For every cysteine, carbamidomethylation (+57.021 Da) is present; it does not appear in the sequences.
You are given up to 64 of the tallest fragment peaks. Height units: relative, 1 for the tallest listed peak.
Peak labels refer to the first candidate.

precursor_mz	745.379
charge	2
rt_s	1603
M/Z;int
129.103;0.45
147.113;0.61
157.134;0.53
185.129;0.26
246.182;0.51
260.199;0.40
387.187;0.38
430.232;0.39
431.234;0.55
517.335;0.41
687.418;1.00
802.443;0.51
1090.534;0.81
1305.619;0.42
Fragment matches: y1-H2O = 129.103, y1 = 147.113, a2 = 157.134, b2 = 185.129, y2 = 246.182, y6 = 687.418, y7 = 802.443, y10 = 1090.534, y13 = 1305.619
Assignment: LAGGTGACN(+0.98)GRVEVK (90%)
Theoretical neutral mass: 1488.7355 Da
Backbone bonds with an ion: 6 of 14
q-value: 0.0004
Protein match: CD5 molecule like (CD5L, A0A9L0TP99)
Residues: 174-188
Precursor neutral mass: 1488.743 Da
Order not fixed by the main ion series: L1-A2, G3-T5, G6-C8, G10-E13

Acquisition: organism=Equus caballus. Experimental condition: material: synovial fluid; extract: ProteoMiner depleted. Cleavage enzyme: trypsin. Mass spectrometer used: Q Exactive.